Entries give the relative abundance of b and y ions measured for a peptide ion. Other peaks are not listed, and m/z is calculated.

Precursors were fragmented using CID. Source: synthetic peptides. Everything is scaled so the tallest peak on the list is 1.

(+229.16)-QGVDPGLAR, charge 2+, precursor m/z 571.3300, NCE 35
358.2288 0.02 b1
513.3143 0.96 y5
514.3187 0.35 b3
628.3413 0.02 y6
629.3456 1.00 b4
784.4312 0.01 y8
967.5410 0.01 b8

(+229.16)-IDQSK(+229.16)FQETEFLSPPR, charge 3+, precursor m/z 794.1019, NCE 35
343.2543 0.09 b1
369.2245 0.16 y3
456.2565 0.11 y4
458.2812 0.50 b2
515.8185 0.15 b5²⁺
569.3406 0.07 y5
586.3398 0.07 b3
589.3527 0.19 b6²⁺
653.3820 0.31 b7²⁺
673.3718 0.03 b4
716.4090 0.34 y6
717.9033 0.50 b8²⁺
768.4271 0.11 b9²⁺
832.9484 0.70 b10²⁺
845.4516 0.11 y7
854.4670 0.09 y12²⁺
897.9830 0.12 y13²⁺
906.4826 0.53 b11²⁺
946.4993 0.28 y8
962.0123 1.00 y14²⁺
963.0247 0.54 b12²⁺
1006.5406 0.41 b13²⁺
1019.5258 0.43 y15²⁺
1030.6298 0.03 b5
1075.5419 0.31 y9
1103.5934 0.24 b15²⁺
1177.6981 0.03 b6
1203.6005 0.08 y10
1350.6688 0.08 y11

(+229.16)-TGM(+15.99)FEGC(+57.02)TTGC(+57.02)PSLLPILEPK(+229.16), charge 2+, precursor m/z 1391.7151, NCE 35
473.3285 0.84 y2
602.3711 0.11 y3
715.4551 0.13 y4
748.4414 0.03 y11²⁺
811.3857 0.08 b5
925.5920 1.00 y6
1028.4379 0.05 b7
1038.6760 0.24 y7
1129.4856 0.05 b8
1151.7601 0.08 y8
1230.5332 0.11 b9
1287.5547 0.05 b10
1335.8448 0.26 y10
1447.5853 0.26 b11
1495.8756 0.03 y11
1552.8970 0.11 y12
1653.9447 0.05 y13
1744.7542 0.13 b14
1754.9924 0.03 y14
1857.8383 0.50 b15
1972.0444 0.08 y16

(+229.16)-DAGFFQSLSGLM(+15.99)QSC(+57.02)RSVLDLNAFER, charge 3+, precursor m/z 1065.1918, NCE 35
749.3940 1.00 y6
1182.5992 0.10 b9
1214.0914 0.10 y21²⁺
1223.0906 1.00 b20²⁺
1479.7373 0.10 y12
1510.2281 0.20 b25²⁺

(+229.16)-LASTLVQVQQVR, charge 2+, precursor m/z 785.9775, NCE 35
274.1874 0.03 y2
343.2543 0.44 b1
402.2459 0.08 y3
414.2914 0.33 b2
428.7536 0.01 y7²⁺
501.3234 0.24 b3
530.3045 0.18 y4
602.3711 0.29 b4
629.3729 0.18 y5
715.4551 0.61 b5
757.4315 0.46 y6
814.5236 0.53 b6
856.4999 0.51 y7
942.5822 0.46 b7
969.5840 0.29 y8
1041.6505 0.32 b8
1070.6317 0.32 y9
1157.6637 0.63 y10
1169.7091 0.16 b9
1228.7008 1.00 y11
1297.7677 0.11 b10
1396.8362 0.16 b11

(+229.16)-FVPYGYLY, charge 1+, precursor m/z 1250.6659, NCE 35
377.2386 0.27 b1
476.3070 1.00 b2
573.3598 0.03 b3
678.3134 0.01 y5
736.4232 0.16 b4
775.3661 0.36 y6
793.4446 0.23 b5
874.4345 0.12 y7
956.5079 0.53 b6
1069.5920 0.39 b7

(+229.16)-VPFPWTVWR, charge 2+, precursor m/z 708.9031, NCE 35
329.2386 0.37 b1
422.7269 0.01 y6²⁺
561.3143 0.01 y4
573.3598 0.08 b3
844.4464 0.08 y6
856.4919 0.02 b5
957.5396 0.02 b6
991.5148 0.02 y7
1056.6079 0.05 b7
1088.5676 1.00 y8
1242.6873 0.03 b8

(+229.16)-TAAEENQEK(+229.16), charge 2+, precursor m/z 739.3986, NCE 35
331.2179 0.31 b1
374.2136 0.11 y4²⁺
376.2757 0.60 y1
402.2550 0.35 b2
438.7349 0.03 y5²⁺
473.2921 0.35 b3
503.2561 0.06 y6²⁺
505.3183 0.29 y2
538.7747 0.03 y7²⁺
574.2933 0.15 y8²⁺
602.3347 0.57 b4
633.3769 0.26 y3
731.3773 1.00 b5
747.4199 0.28 y4
845.4202 0.18 b6
876.4624 0.45 y5
973.4788 0.25 b7
1005.5050 0.31 y6
1076.5421 0.39 y7
1102.5214 0.37 b8
1147.5792 0.42 y8

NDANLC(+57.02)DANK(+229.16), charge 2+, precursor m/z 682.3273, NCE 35
230.0771 0.28 b2
301.1143 0.18 b3
376.2757 0.97 y1
415.1572 0.21 b4
418.7103 0.05 y5²⁺
475.2523 0.11 y6²⁺
490.3187 0.61 y2
528.2413 0.60 b5
532.2738 0.07 y7²⁺
561.3558 0.32 y3
567.7924 0.14 y8²⁺
625.3058 0.02 y9²⁺
676.3827 0.67 y4
803.2988 0.14 b7
836.4134 1.00 y5
874.3359 0.14 b8
949.4974 0.40 y6
988.3789 0.32 b9
1063.5404 0.33 y7
1134.5775 0.05 y8